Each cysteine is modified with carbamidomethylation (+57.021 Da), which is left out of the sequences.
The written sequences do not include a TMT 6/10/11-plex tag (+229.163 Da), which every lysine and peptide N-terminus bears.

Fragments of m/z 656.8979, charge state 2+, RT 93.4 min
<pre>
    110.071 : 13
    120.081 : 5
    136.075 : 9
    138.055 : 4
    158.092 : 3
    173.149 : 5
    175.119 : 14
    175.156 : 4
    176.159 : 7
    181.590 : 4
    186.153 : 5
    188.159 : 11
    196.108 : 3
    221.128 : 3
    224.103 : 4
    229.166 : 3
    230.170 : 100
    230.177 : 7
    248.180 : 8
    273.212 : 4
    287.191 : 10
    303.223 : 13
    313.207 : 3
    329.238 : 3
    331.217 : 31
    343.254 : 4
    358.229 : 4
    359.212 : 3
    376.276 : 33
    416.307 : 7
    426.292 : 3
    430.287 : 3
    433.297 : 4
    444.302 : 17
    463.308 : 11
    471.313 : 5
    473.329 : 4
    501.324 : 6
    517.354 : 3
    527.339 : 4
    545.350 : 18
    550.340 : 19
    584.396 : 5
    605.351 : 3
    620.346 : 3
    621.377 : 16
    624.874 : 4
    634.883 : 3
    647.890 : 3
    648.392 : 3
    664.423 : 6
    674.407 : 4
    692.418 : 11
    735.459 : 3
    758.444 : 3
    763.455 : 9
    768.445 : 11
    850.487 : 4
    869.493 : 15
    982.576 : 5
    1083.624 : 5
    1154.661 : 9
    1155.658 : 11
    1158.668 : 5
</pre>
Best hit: TITFASSK (0.99)
Elemental formula: C54[13C]8H103N11[15N]2O17 | Mass error: +0.6 ppm | Bonds covered: 7 of 7 | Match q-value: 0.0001 | Residues the ladder does not order: none
Peak labels:
- 120.081: Imm-F
- 230.170: tag ion
- 303.223: a1+
- 331.217: b1+
- 376.276: y1+
- 416.307: a2+
- 426.292: b2-H2O+
- 444.302: b2+
- 463.308: y2+
- 517.354: a3+
- 527.339: b3-H2O+
- 545.350: b3+
- 550.340: y3+
- 621.377: y4+
- 647.890: parent-H2O++
- 648.392: parent-H2O++ iso1
- 664.423: a4+
- 674.407: b4-H2O+
- 692.418: b4+
- 735.459: a5+
- 763.455: b5+
- 768.445: y5+
- 850.487: b6+
- 869.493: y6+
- 982.576: y7+

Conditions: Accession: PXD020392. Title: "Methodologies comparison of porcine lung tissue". The material is from Sus scrofa domesticus. The study compares lung proteomes of control pigs and pigs that breathed hydrogen sulfide, using this as a test case for MS2, SPS-MS3 and real-time-search MS3 acquisition of TMT-labelled peptides. All conditions are pooled in one TMT 11-plex, so each run holds a mix of control and H2S samples and differs only in acquisition method. Lung proteins extracted by boiling in SDS/NP-40 lysis buffer, BCA and in-gel quantitation, TMT 11-plex labelling, peptide fractionation, Orbitrap LC-MS with MS2, SPS-MS3 or RTS-MS3 acquisition. Conditions of this sample: material: lung tissue; tmt mix: control and hydrogen sulfide inhalation lung samples; fraction: fraction 4. The peptides come from proteins digested with trypsin. Mass spectrometer Orbitrap Fusion Lumos, fragmentation HCD.